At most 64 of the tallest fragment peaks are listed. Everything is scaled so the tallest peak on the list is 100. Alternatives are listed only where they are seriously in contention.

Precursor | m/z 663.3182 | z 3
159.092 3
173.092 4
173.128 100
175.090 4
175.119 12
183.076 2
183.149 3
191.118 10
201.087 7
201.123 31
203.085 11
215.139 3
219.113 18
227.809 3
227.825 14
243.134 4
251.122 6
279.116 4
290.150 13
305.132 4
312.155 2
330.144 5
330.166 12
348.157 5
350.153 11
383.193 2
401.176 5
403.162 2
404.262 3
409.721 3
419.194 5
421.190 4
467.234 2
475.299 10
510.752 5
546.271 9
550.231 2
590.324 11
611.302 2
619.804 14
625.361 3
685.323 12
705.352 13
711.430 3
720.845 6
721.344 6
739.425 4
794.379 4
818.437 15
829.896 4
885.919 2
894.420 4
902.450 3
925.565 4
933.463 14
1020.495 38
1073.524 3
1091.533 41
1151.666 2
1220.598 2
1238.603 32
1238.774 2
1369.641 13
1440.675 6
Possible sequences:
1) SLEAFAMFASDLDDATKR (confidence 99%)
PTMs: none; Molecular formula: C86H134N22O30S; Precursor error: -1.5 ppm; Share of listed intensity explained: 90%; Cleavages seen: 15 of 17; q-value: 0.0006; Measured neutral mass: 1986.933 Da
Fragment matches:
y1	175.119
y3	404.262
y4	475.299
y5	590.324
y6	705.352
y7	818.437
y7++	409.721
y8	933.463
y8++	467.234
y9	1020.495
y9++	510.752
y10	1091.533
y10++	546.271
y11	1238.603
y11++	619.804
y12	1369.641
y12++	685.323
y13	1440.675
y13++	720.845
y14++	794.379
y15++	829.896
y16++	894.420
b2	201.123
b3	330.166
y10-H2O	1073.524
y11-H2O	1220.598
b3-H2O	312.155
b4-H2O	383.193
a2	173.128
int(AT)	173.092
int(AM-CO)	175.090
int(EA-H2O)	183.076
int(AF-CO)	191.118
int(EA)	201.087
int(AM)	203.085
int(LE-CO)	215.139
int(AF)	219.113
int(LE)	243.134
int(MF-CO)	251.122
int(MF)	279.116
int(AFA)	290.150
int(EAF-H2O)	330.144
int(EAF)	348.157
int(FAM)	350.153
int(EAFA)	419.194
int(AFAM)	421.190
y13++ iso1	721.344

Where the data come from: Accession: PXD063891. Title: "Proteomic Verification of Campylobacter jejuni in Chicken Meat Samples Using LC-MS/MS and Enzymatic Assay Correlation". Recorded for this sample: material: bacterial colonies isolated from retail chicken meat; medium: selective agar, microaerobic, 37 °C; extract: whole-cell lysate, in-gel trypsin digest. Digestion: trypsin. Instrument = Orbitrap Exploris 240.